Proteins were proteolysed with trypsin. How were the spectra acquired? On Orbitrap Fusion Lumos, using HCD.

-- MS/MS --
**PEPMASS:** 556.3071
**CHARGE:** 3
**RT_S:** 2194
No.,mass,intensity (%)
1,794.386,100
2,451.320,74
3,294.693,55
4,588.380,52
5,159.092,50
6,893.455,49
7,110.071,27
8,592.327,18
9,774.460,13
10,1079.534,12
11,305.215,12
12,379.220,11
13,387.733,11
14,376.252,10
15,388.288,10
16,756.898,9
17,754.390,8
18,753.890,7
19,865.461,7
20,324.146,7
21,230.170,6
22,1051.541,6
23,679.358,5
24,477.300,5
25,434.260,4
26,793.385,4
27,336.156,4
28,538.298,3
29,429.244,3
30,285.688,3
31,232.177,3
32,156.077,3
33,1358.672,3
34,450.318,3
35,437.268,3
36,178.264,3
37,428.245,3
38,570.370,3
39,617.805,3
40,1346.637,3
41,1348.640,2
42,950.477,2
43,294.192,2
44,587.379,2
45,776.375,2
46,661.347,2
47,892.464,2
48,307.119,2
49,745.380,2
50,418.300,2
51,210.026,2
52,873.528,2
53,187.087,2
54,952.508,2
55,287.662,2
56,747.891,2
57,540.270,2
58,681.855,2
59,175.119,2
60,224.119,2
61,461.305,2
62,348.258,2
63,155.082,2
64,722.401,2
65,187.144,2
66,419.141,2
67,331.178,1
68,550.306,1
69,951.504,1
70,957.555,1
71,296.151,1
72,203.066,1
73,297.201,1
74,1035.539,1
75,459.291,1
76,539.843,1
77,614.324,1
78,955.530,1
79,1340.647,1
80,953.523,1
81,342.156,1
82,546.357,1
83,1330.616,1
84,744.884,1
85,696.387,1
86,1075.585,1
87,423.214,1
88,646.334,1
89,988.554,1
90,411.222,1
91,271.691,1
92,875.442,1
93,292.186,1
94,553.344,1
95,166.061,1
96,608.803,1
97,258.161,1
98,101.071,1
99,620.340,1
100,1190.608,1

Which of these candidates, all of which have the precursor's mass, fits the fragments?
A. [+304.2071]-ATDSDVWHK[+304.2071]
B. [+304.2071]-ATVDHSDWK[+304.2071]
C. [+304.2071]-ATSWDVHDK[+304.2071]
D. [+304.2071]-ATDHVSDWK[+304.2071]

Candidate A, [+304.2071]-ATDSDVWHK[+304.2071]. How many b and y ions does each candidate match? 20 for A, 6 for B, 6 for C and 9 for D.

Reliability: high, 99%
Annotation:
* 794.386 = b5
* 451.320 = y1
* 294.693 = y2++
* 588.380 = y2
* 159.092 = imm W
* 893.455 = b6
* 110.071 = imm H
* 592.327 = b3
* 774.460 = y3
* 1079.534 = b7
* 305.215 = tag ion
* 379.220 = y3-NH3++
* 387.733 = y3++
* 376.252 = b1
* 865.461 = a6
* 324.146 = WH internal
* 1051.541 = a7
* 679.358 = b4
* 477.300 = b2
* 538.298 = y6++
* 437.268 = y4++
* 570.370 = y2-H2O
* 776.375 = b5-H2O
* 661.347 = b4-H2O
* 873.528 = y4
* 348.258 = a1
* 419.141 = TDSD internal
* 550.306 = precursor-H2O+++
* 296.151 = WH-CO internal
* 203.066 = DS internal
* 459.291 = b2-H2O
* 1075.585 = y6
* 423.214 = VWH internal
* 646.334 = y8++
* 988.554 = y5
* 875.442 = b6-H2O
* 608.803 = b8++
* 1190.608 = y7